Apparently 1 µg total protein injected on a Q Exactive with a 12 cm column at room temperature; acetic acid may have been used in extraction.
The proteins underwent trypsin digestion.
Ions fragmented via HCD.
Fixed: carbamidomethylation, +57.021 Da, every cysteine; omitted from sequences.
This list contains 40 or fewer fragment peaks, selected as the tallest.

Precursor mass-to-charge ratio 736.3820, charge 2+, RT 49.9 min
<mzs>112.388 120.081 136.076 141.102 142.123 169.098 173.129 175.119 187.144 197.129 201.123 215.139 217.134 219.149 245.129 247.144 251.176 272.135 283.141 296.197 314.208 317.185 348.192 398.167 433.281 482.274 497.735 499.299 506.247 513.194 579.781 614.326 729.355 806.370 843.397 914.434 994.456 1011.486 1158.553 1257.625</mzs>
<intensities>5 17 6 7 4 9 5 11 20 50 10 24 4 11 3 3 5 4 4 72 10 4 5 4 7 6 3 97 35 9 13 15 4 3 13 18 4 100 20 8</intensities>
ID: ITVFPANDDPLNR
Reliability: 0.99
Elemental formula: C65H102N18O21 | Precursor error: +1.9 ppm | Matched intensity: 95% | Cleavages seen: 9 of 12 | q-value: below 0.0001 | Order taken from the database: I1-T2, P10-N12
What each peak is:
120.08,immonium F
141.10,internal-PA-CO
169.10,internal-PA
173.13,internal-TV-CO
175.12,y1
187.14,a2
197.13,b2-H2O
201.12,internal-TV
215.14,b2
217.13,internal-FP-CO
219.15,internal-VF-CO
245.13,internal-FP
247.14,internal-VF
272.14,y2-NH3
283.14,internal-PAN
296.20,b3-H2O
314.21,b3
348.19,internal-TVF
398.17,internal-PAND
482.27,y4-NH3
497.74,y9-NH3(2+)
499.30,y4
506.25,y9(2+)
513.19,internal-PANDD
579.78,y10(2+)
614.33,y5
729.36,y6
843.40,y7
914.43,y8
994.46,y9-NH3
1011.49,y9
1158.55,y10
1257.63,y11